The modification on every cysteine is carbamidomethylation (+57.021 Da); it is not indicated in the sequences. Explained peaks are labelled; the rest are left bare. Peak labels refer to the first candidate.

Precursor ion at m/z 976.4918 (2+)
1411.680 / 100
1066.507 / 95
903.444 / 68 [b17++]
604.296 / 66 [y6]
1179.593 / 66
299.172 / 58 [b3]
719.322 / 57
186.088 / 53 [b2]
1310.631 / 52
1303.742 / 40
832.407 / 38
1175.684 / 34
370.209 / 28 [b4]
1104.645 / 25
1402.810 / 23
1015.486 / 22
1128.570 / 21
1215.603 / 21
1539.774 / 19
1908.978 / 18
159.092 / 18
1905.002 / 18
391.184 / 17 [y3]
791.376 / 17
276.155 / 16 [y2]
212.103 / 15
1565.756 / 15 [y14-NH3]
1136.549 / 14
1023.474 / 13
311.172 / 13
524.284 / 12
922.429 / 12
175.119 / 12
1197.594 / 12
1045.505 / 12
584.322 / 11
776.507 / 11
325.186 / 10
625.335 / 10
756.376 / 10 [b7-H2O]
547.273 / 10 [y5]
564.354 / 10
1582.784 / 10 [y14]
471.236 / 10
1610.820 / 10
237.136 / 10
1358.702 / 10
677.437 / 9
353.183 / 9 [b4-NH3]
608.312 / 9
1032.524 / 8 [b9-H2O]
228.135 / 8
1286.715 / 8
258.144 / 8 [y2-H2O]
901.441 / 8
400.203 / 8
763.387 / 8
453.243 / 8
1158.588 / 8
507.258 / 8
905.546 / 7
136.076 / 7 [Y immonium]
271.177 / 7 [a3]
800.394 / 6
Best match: ANLAK[+27.9949]TM[+15.9949]LYAINGGVDEK (speculative)

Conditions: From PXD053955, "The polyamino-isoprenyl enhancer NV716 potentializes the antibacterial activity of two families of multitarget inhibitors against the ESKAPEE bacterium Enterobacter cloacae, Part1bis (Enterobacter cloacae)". The sample analysed here came from Enterobacter cloacae. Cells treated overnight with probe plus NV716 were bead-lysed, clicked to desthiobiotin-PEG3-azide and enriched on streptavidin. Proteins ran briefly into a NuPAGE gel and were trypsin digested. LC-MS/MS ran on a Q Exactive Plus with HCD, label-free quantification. Proteins were cut into peptides with trypsin. Run on Q Exactive Plus. These are deconvoluted peaks, so an ion of higher charge, the precursor included, can appear at its 1+ m/z.